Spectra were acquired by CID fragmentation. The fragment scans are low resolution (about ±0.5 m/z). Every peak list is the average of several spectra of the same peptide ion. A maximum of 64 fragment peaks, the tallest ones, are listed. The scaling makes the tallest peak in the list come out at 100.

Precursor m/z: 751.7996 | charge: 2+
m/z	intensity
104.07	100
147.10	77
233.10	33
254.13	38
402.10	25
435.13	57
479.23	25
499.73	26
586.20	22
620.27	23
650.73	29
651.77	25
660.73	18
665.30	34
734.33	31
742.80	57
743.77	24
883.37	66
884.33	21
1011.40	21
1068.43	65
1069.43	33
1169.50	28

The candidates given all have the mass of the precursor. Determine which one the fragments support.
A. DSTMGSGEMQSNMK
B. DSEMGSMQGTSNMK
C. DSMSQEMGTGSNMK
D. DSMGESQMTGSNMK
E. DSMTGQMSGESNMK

It's E: DSMTGQMSGESNMK.

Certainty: 99%
Labelled peaks:
147.10 → y1
479.23 → y4
665.30 → y6
883.37 → y8
1011.40 → y9
1068.43 → y10
1169.50 → y11
650.73 → y12^2
435.13 → b4
620.27 → b6
734.33 → b7-NH3 or y7-H2O
742.80 → prec-H2O^2
104.07 → imm(M)
884.33 → y8 isotope
1069.43 → y10 isotope